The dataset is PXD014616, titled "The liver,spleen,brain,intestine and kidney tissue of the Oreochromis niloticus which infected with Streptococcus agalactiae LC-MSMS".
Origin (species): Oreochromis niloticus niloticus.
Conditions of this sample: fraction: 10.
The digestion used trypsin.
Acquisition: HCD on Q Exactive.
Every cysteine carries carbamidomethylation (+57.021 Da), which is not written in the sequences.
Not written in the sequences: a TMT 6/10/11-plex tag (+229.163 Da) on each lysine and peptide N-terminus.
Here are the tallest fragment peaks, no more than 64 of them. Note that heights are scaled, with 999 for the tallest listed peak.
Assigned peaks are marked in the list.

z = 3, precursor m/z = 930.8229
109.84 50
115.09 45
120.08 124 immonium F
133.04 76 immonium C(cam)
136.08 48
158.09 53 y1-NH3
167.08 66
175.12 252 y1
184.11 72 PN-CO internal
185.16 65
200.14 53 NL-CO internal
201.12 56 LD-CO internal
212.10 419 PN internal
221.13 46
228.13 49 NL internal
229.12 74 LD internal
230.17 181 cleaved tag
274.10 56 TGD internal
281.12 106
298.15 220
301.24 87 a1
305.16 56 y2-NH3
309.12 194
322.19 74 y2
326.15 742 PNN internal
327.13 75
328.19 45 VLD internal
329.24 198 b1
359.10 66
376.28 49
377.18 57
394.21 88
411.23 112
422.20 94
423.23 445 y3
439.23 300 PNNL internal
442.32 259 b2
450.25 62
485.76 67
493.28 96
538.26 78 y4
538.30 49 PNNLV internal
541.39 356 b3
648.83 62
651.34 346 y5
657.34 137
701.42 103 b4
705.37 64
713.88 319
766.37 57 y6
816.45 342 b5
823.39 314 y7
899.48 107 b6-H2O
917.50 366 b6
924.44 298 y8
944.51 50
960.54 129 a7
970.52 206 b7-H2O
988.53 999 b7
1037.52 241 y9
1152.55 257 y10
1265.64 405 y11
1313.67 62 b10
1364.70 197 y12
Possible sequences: {"VLVCDTAPNNLVLDLTGDLDTFR": 0.99}
Monoisotopic mass: 2789.4472 Da | Precursor mass error: -0.1 ppm | Bonds covered: 20 of 22 | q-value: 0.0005 | Protein match: Rho GDP-dissociation inhibitor 1 (ARHGDIA, A0A669ESU4) | Protein positions: 77-99 | Protein's organism: Oreochromis niloticus | Measured neutral mass: 2789.447 Da | Termini: one end was not made by the enzyme | Residues the ladder does not order: P8-N10